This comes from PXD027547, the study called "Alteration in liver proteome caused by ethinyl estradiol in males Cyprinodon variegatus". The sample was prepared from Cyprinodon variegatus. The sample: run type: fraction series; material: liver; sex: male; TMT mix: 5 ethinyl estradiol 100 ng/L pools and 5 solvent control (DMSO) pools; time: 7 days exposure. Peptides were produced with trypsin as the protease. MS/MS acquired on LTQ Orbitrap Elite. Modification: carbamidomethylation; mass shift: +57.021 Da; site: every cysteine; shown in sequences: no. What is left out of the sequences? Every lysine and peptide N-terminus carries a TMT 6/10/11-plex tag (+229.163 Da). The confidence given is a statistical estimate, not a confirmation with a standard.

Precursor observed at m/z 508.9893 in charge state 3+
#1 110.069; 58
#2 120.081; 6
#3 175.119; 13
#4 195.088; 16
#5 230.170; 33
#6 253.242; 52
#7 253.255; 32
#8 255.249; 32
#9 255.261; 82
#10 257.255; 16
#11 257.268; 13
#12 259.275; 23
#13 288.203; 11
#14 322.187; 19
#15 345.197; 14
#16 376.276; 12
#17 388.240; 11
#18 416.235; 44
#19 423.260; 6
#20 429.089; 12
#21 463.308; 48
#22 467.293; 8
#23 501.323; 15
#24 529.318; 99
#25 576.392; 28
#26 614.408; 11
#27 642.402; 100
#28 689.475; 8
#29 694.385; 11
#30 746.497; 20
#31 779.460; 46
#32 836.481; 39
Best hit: DALLHGLISK [99%]
Modifications: only the fixed ones; Elemental formula: C64[13C]8H123N15[15N]2O18; Theoretical neutral mass: 1523.9441 Da; Matched intensity: 64%; Cleavages seen: 9 of 9; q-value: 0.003; From protein: Enoyl-CoA hydratase domain-containing protein 3, mitochondrial (A0A3Q2DQE2); Species: Cyprinodon variegatus; Observed mass: 1523.946 Da; Termini: one end was not made by the enzyme; Order not shown by the fragments: none
Explained peaks:
110.069,immonium H
195.088,HG internal
230.170,intact tag
345.197,b1
376.276,y1
388.240,a2
416.235,b2
463.308,y2
501.323,a3
529.318,b3
576.392,y3
614.408,a4
642.402,b4
689.475,y4
746.497,y5
779.460,b5
836.481,b6